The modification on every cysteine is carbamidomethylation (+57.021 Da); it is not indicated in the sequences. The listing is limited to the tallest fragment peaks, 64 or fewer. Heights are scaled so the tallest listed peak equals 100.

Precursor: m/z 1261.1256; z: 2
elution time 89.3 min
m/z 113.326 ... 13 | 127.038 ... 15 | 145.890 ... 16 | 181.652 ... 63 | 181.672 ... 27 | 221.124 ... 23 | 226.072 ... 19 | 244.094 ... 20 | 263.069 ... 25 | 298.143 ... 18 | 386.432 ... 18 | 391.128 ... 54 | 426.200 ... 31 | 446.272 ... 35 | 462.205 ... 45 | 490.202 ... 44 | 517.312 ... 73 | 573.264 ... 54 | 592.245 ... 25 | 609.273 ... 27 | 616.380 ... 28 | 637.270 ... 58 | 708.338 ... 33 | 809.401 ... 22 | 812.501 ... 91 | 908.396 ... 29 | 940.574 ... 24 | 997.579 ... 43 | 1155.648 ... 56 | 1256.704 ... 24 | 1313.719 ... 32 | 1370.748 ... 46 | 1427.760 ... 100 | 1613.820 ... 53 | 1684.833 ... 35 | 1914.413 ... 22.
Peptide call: GADM(+15.99)VFVTAGEGGGTGTGGAPVVASIAR (confidence 99%)
Theoretical neutral mass: 2520.2279 Da | Matched intensity: 72% | Backbone bonds with an ion: 16 of 27 | Source protein: Cell division protein FtsZ (ftsZ, P9WN95) | Protein positions: 92-119 | Measured neutral mass: 2520.237 Da | Order not fixed by the main ion series: G1-D3, V7-A9, G10-E11, G16-T17, G19-A20, P21-V22, S25-R28
Interpreted peaks: 446.27 y4, 517.31 y5 +A, 616.38 y6 +V, 812.50 y8 +PV, 940.57 y10 +GA, 997.58 y11 +G, 1155.65 y13 +GT, 1256.70 y14 +T, 1313.72 y15 +G, 1370.75 y16 +G, 1427.76 y17 +G, 1613.82 y19 +GE, 244.09 b3 +GAD, 391.13 b4 +M(+15.99), 490.20 b5 +V, 637.27 b6 +F, 426.20 b5-CH4SO, 573.26 b6-CH4SO, 462.21 a5, 609.27 a6, 263.07 internal-DM(+15.99)

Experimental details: The material is from Mycobacterium tuberculosis H37Rv. The proteins underwent trypsin digestion. Acquisition instrument: Orbitrap Eclipse.